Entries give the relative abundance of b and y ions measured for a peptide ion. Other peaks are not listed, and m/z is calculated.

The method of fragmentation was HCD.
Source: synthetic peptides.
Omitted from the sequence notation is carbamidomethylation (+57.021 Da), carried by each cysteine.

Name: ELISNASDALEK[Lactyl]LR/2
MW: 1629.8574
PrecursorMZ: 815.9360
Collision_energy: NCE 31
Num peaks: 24
175.119 44 y1+
243.134 100 b2+
288.203 15 y2+
356.218 17 b3+
443.250 15 b4+
488.319 18 y3+
502.275 2 y8++
617.362 44 y4+
628.330 12 b6+
672.338 3 b12++
694.873 4 y12++
715.362 1 b7+
730.446 27 y5+
751.415 1 y13++
801.483 34 y6+
901.426 3 b9+
916.510 28 y7+
1003.542 79 y8+
1014.510 3 b10+
1074.579 37 y9+
1143.553 1 b11+
1188.622 34 y10+
1275.654 89 y11+
1388.738 11 y12+

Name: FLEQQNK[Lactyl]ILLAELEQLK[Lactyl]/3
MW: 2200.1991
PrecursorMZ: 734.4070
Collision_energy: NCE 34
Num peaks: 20
110.071 6 y1++
261.160 32 b2+
351.705 4 y5++
390.202 8 b3+
480.743 66 b7++
518.261 12 b4+
537.285 5 b8++
589.319 32 y4+
593.827 10 b9++
646.320 7 b5+
702.403 37 y5+
760.362 17 b6+
831.446 41 y6+
902.483 100 y7+
960.479 58 b7+
1015.567 67 y8+
1073.563 36 b8+
1128.651 49 y9+
1186.647 13 b9+
1241.735 8 y10+

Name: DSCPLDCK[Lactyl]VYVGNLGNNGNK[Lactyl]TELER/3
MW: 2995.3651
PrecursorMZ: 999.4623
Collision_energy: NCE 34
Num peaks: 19
175.119 40 y1+
203.066 5 b2+
304.162 24 y2+
417.246 30 y3+
546.288 25 y4+
647.336 54 y5+
708.857 6 y12++
843.924 6 y15++
847.452 22 y6+
961.495 24 y7+
1018.516 56 y8+
1132.559 33 y9+
1246.602 31 y10+
1303.624 100 y11+
1416.708 13 y12+
1530.751 7 y13+
1587.772 32 y14+
1686.841 8 y15+
1849.904 6 y16+

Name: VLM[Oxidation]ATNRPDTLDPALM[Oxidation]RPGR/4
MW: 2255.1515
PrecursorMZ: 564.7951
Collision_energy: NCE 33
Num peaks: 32
175.119 7 y1+
213.160 13 b2+
243.151 1 y4++
305.173 1 y8+++
329.193 4 y3+
360.195 3 b3+
373.211 1 y6++
401.716 1 b7++
408.729 1 y7++
450.242 1 b8++
457.255 100 y8++
485.294 1 y4+
485.586 1 y13+++
507.755 1 b9++
514.769 1 y9++
532.280 1 b5+
537.619 1 y14+++
558.279 1 b10++
571.311 1 y10++
575.634 2 y15+++
609.316 7 y16+++
621.835 5 y11++
632.330 1 y5+
632.995 25 y17+++
643.329 1 b17+++
646.323 1 b6+
675.680 1 b18+++
679.348 1 y12++
682.007 26 y18+++
719.702 6 y19+++
727.875 4 y13++
816.451 1 y7+

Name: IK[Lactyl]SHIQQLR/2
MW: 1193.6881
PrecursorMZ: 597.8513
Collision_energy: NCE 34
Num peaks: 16
175.119 34 y1+
288.203 5 y2+
314.207 24 b2+
397.735 15 y6++
401.239 7 b3+
416.262 7 y3+
441.251 19 y7++
538.298 8 b4+
541.309 45 y8++
544.320 28 y4+
657.404 33 y5+
779.441 2 b6+
794.463 22 y6+
881.495 100 y7+
907.500 3 b7+
1081.611 9 y8+

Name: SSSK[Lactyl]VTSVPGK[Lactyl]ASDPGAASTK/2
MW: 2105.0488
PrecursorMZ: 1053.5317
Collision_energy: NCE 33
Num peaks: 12
462.219 12 b4+
561.288 9 b5+
629.817 4 y13++
631.341 100 y7+
746.368 4 y8+
833.400 5 y9+
904.437 9 y10+
1161.575 5 y12+
1258.627 77 y13+
1357.696 5 y14+
1444.728 5 y15+
1545.776 7 y16+

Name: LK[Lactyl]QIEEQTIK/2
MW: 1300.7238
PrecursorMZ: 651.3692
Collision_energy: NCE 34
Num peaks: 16
147.113 27 y1+
260.197 8 y2+
314.207 81 b2+
361.245 19 y3+
442.266 33 b3+
489.303 17 y4+
555.350 3 b4+
594.827 12 y9++
618.346 27 y5+
684.393 2 b5+
747.388 56 y6+
813.435 2 b6+
860.472 85 y7+
941.494 12 b7+
988.531 100 y8+
1188.647 14 y9+

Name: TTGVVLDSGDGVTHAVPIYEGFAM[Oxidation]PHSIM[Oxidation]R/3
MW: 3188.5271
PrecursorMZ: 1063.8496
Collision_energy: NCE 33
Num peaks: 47
175.119 35 y1+
203.103 44 b2+
260.124 84 b3+
322.154 10 y2+
330.168 10 y5++
359.193 100 b4+
378.695 9 y6++
435.238 8 y3+
452.212 2 y7++
458.261 42 b5+
487.731 4 y8++
522.270 18 y4+
561.265 6 y9++
571.345 8 b6+
589.776 8 y10++
654.297 8 y11++
659.329 6 y5+
686.372 7 b7+
705.847 5 b15++
735.829 7 y12++
755.381 4 b16++
756.382 71 y6+
773.404 3 b8+
840.897 22 y14++
890.431 4 y15++
903.418 12 y7+
974.455 16 y8+
994.479 6 y17++
1045.003 5 y18++
1121.523 8 y9+
1123.048 6 y20++
1178.545 21 y10+
1180.562 9 y21++
1209.073 5 y22++
1252.589 11 y23++
1310.102 18 y24++
1334.639 33 b26++
1339.649 9 b14+
1366.644 27 y25++
1410.686 20 b15+
1416.178 10 y26++
1470.650 18 y12+
1494.223 5 y28++
1509.754 34 b16+
1680.787 50 y14+
1779.856 7 y15+
1850.893 4 y16+

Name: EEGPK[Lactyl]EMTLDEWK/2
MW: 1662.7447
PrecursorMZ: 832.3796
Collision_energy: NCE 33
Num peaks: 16
147.113 30 y1+
259.092 13 b2+
316.114 5 b3+
333.192 66 y2+
462.235 17 y3+
577.262 41 y4+
626.300 9 y9++
674.826 58 y10++
690.346 20 y5+
703.337 12 y11++
791.393 46 y6+
922.434 74 y7+
1051.476 100 y8+
1251.593 28 y9+
1348.645 10 y10+
1405.667 16 y11+

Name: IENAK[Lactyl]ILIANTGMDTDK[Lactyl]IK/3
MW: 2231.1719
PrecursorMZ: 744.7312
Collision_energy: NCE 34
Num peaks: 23
147.113 30 y1+
243.134 38 b2+
260.197 17 y2+
357.177 18 b3+
427.753 6 b7++
428.214 17 b4+
460.313 32 y3+
575.340 15 y4+
628.330 49 b5+
676.388 43 y5+
741.414 59 b6+
746.390 7 y13++
791.415 65 y6+
829.427 4 b15++
854.498 34 b7+
922.455 31 y7+
967.582 6 b8+
979.477 100 y8+
1080.524 31 y9+
1194.567 28 y10+
1265.604 27 y11+
1378.688 4 y12+
1491.772 4 y13+

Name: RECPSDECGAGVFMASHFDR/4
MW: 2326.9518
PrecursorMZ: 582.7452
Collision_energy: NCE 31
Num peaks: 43
175.119 47 y1+
219.111 23 y3++
221.107 2 y5+++
223.594 4 b3++
272.121 4 b4++
286.151 26 b2+
287.640 1 y4++
290.146 12 y2+
315.637 16 b5++
366.675 11 y6++
373.150 7 b6++
432.205 23 y12+++
437.214 18 y3+
437.672 9 b7++
446.182 100 b3+
485.548 5 y13+++
505.729 53 y8++
517.687 5 b8++
543.234 8 b4+
546.198 2 b9++
555.263 25 y9++
574.273 37 y4+
583.774 47 y10++
619.293 17 y11++
628.266 1 y17+++
630.266 25 b5+
631.255 4 b17+++
647.803 32 y12++
661.305 41 y5+
727.819 14 y13++
732.342 50 y6+
745.293 84 b6+
798.816 2 b14++
863.383 52 y7+
874.336 41 b7+
893.370 4 y16++
1010.451 56 y8+
1034.367 8 b8+
1091.388 6 b9+
1109.520 2 y9+
1166.541 11 y10+
1219.447 1 b11+
1454.630 1 y13+

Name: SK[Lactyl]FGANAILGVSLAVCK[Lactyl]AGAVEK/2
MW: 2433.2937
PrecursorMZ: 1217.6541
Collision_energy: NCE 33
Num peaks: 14
147.113 23 y1+
276.155 21 y2+
288.155 100 b2+
375.224 23 y3+
435.224 45 b3+
446.261 15 y4+
503.282 75 y5+
563.282 22 b5+
574.320 74 y6+
677.325 9 b6+
748.362 42 b7+
774.436 33 y7+
974.531 11 b9+
1217.652 17 y11+